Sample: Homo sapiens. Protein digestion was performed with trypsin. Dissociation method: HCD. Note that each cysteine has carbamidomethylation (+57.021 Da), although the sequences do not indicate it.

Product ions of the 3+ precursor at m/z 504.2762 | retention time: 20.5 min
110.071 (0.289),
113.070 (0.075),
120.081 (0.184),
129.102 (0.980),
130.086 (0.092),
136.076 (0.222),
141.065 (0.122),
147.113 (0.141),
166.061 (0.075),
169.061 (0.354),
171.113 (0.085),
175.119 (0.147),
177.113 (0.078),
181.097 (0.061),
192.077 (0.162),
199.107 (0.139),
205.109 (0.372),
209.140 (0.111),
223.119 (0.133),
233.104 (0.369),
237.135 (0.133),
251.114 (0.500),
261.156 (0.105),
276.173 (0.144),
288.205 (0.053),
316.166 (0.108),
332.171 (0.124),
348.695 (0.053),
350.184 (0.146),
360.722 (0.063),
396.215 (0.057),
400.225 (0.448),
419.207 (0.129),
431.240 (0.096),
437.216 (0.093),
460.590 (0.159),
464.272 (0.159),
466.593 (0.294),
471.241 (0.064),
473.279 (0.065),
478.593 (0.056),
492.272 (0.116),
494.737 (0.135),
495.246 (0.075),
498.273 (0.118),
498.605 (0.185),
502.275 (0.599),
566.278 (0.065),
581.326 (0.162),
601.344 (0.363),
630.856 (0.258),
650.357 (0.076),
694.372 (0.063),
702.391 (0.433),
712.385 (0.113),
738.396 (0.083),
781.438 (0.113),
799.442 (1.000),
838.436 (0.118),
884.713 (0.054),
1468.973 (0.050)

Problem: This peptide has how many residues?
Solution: 13 amino acid residues.

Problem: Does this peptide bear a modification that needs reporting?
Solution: Yes, namely acetylation on the N-terminus.

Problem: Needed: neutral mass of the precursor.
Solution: Multiplying (m/z − 1.00728) by 3 gives a neutral mass of 1509.807 Da.

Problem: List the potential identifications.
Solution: (ac)-AHVSFKPTVAQQR - 0.99

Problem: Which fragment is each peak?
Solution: H immonium at 110.07, F immonium at 120.08, int(VA) at 171.11, y(1) at 175.12, int(PT-H2O) at 181.10, int(PT) at 199.11, int(HV-CO) at 209.14, a(2) at 223.12, b(2)-H2O at 233.10, int(HV) at 237.14, b(2) at 251.11, int(FK) at 276.17, b(3)-H2O at 332.17, b(3) at 350.18, b(7)-H2O++ at 396.22, y(7)++ at 400.23, b(4)-H2O at 419.21, y(3) at 431.24, b(4) at 437.22, y(8)++ at 464.27, y(12)+++ at 466.59, prec-H2O+++ at 498.27, prec-NH3+++ at 498.61, y(4) at 502.28, b(5)-H2O at 566.28, y(10)++ at 581.33, y(5) at 601.34, y(11)++ at 630.86, b(6)-H2O at 694.37, y(6) at 702.39, b(6) at 712.39, y(7)-H2O at 781.44, y(7) at 799.44